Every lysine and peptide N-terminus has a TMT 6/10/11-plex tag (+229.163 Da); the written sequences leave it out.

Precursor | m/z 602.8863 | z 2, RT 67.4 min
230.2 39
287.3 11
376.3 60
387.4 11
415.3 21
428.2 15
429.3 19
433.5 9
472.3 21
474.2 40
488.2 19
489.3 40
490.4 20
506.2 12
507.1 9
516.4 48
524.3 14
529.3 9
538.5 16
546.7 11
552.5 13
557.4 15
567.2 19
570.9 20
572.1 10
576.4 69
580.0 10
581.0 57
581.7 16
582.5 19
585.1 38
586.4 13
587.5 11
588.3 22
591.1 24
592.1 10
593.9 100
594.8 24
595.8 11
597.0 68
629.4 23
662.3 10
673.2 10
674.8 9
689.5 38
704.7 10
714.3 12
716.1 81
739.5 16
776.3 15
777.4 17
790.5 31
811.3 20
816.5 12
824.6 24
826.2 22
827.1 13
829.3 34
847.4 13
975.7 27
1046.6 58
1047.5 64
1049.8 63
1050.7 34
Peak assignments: 287.3 [b1], 376.3 [y1], 415.3 [b2], 472.3 [y2-NH3], 488.2 [a3], 489.3 [y2], 516.4 [b3], 576.4 [y3], 593.9 [prec-H2O^2], 629.4 [b4], 689.5 [y4], 790.5 [y5]
Potential peptides:
- GQTLSLK, probability 0.99
Mass error: -1.0 ppm; Measured neutral mass: 1203.758 Da; Residues whose order the peaks leave open: none

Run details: Proteolytic enzyme: trypsin. Run on Orbitrap Fusion Lumos, fragmented with CID. Fragment masses are of low resolution, good to about 0.5 m/z.